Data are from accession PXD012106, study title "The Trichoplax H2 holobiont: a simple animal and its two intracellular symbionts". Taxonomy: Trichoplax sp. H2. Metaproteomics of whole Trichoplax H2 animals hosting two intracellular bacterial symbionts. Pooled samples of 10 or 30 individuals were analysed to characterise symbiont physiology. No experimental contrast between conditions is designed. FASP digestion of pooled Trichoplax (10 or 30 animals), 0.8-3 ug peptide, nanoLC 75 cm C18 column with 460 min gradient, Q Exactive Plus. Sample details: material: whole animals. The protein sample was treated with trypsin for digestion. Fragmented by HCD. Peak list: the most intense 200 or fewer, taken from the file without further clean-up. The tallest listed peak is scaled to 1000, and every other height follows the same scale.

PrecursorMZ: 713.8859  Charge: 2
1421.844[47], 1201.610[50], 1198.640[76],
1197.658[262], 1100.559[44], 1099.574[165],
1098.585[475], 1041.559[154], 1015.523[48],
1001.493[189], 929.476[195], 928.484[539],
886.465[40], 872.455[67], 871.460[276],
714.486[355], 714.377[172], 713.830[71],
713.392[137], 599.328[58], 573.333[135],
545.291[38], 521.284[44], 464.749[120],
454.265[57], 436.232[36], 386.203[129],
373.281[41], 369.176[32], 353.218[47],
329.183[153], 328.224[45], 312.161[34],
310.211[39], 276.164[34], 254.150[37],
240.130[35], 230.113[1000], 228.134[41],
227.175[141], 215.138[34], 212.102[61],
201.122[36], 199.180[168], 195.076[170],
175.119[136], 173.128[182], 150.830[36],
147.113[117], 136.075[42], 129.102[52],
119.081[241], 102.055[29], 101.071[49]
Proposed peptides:
1. TQVGLGPNSPSITR	very strong, 99%
Theoretical neutral mass: 1425.7576 Da; Explained intensity: 57%; Cleavages seen: 8 of 13; From protein: Fibronectin type-III domain-containing protein (TRIADDRAFT_57814, B3S1F7); Precursor neutral mass: 1425.757 Da; Order not shown by the fragments: T1-Q2, P7-S9, P10-I12
Marked peaks: 230.113 [b2] | 928.484 [y9] | 1098.585 [y11] | 871.460 [y8] | 1197.658 [y12] | 173.128 [internal-SI-28] | 1041.559 [y10] | 329.183 [b3] | 175.119 [y1] | 573.333 [y5] | 386.203 [b4] | 464.749 [y9^2+] | 212.102 [b2-18] | 599.328 [y12^2+] | 101.071 [imm Q] | 521.284 [y10^2+] | 228.134 [internal-QV] | 436.232 [y8^2+] | 201.122 [internal-SI] | 312.161 [b3-17] | 215.138 [internal-IT] | 276.164 [y2] | 369.176 [b4-17]